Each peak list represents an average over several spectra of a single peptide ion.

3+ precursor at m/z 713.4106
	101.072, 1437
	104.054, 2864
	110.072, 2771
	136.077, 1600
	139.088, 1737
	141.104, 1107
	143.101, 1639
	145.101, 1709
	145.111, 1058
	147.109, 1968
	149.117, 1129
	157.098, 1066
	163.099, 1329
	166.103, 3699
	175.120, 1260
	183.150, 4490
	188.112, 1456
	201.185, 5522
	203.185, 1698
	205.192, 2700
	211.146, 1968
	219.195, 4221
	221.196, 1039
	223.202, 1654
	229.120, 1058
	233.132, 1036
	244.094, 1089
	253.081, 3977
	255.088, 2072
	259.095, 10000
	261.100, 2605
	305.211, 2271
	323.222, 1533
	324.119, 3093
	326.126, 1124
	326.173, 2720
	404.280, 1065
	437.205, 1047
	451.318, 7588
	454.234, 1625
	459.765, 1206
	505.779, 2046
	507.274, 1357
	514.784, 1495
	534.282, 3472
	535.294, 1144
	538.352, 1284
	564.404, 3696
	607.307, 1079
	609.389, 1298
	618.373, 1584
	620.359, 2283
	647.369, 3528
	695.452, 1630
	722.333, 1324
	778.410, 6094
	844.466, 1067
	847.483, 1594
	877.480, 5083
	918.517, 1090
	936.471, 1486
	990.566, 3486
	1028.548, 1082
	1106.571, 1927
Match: (itraq8)-GGN(deam)LMVLPLDQMLK(itraq8) (confidence 99%)
Mods: an iTRAQ 8-plex tag on the N-terminus, deamidation on N3 and an iTRAQ 8-plex tag on K14
Elemental formula: C81[13C]14H164N22[15N]2O26S2
Intensity explained: 32%
Backbone bonds with an ion: 8 of 13
Protein's organism: Escherichia coli
Order taken from the database: G1-N3, P8-Q11
What each peak is:
y1	451.32
b5	778.41
b6	877.48
y2	564.40
b4	647.37
b7	990.57
b3	534.28
imm. M	104.05
internal-PLD	326.17
cleaved tag	305.21
y3	695.45
internal-PLDQ	454.23
imm. Q	101.07
b3 isotope	535.29

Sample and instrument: The material is from Escherichia coli. Fragmentation by HCD.